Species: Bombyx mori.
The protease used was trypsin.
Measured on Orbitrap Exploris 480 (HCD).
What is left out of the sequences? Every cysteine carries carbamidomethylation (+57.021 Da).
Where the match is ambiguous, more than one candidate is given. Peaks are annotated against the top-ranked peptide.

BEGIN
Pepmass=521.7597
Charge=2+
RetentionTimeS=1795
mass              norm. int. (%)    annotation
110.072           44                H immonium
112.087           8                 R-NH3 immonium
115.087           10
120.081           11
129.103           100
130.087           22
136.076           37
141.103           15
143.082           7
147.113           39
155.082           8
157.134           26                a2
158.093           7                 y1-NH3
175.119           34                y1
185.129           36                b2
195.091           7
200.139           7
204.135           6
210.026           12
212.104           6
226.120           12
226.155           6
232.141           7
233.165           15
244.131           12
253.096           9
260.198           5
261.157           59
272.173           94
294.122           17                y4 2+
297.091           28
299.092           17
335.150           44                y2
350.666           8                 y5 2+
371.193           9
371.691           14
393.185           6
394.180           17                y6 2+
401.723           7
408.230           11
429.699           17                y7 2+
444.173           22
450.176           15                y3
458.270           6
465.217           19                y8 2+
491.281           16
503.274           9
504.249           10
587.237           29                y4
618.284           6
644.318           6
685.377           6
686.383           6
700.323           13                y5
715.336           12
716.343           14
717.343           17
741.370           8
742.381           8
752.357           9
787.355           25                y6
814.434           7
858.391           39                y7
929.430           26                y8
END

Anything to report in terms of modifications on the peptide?
No, there is none to report.

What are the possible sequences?
  IAASLHDCR, probability 99%

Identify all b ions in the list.
b2.

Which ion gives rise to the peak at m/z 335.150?
For m/z 335.150, the assignment is y2: the last 2 residues (CR), charge 1+.

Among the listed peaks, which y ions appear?
y1, y2, y3, y4, y5, y6, y7 and y8.

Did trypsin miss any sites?
It has none.